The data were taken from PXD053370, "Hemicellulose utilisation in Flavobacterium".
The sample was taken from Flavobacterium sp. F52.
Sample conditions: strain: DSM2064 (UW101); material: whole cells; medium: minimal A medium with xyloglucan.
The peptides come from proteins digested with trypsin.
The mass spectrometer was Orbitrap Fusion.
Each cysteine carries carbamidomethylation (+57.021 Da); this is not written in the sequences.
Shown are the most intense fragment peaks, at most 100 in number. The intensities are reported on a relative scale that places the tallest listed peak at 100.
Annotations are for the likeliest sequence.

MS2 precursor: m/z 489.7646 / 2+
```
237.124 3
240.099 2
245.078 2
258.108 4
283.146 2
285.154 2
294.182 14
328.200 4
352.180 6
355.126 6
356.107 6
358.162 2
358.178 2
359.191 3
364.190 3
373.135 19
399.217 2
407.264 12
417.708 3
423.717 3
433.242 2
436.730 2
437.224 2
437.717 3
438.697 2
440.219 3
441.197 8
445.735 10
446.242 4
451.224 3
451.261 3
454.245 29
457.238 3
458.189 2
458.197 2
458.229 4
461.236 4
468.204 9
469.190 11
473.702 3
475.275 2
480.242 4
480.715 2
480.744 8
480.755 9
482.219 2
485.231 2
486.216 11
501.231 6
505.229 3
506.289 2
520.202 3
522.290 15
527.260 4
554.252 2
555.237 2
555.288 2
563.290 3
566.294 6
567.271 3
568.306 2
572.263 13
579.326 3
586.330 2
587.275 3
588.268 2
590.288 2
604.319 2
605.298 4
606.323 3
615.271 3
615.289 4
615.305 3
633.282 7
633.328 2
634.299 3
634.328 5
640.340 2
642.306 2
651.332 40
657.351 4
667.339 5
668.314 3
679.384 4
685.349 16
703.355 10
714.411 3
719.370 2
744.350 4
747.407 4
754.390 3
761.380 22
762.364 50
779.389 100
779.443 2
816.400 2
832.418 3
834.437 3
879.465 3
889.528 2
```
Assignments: 240.099 is internal-QE-H2O | 245.078 is internal-ED | 258.108 is internal-QE | 294.182 is y2 | 328.200 is b3 | 355.126 is internal-QED-H2O | 358.162 is internal-EDI | 373.135 is internal-QED | 407.264 is y3 | 445.735 is y7-NH3(2+) | 454.245 is y7(2+) | 457.238 is b4 | 480.755 is precursor-H2O(2+) | 486.216 is internal-QEDI | 501.231 is internal-KQED | 505.229 is internal-EDIF | 522.290 is y4 | 554.252 is b5-H2O | 555.237 is b5-NH3 | 572.263 is b5 | 633.328 is y5-H2O | 634.299 is y5-NH3 | 651.332 is y5 | 657.351 is a6 | 667.339 is b6-H2O | 668.314 is b6-NH3 | 685.349 is b6 | 761.380 is y6-H2O | 762.364 is y6-NH3 | 779.389 is y6 | 832.418 is b7
First choice: AKQEDIFK, probability 99%
Elemental formula: C44H71N11O14 | Bond coverage: 7 of 7 | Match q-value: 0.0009 | Stretches of unproven order: none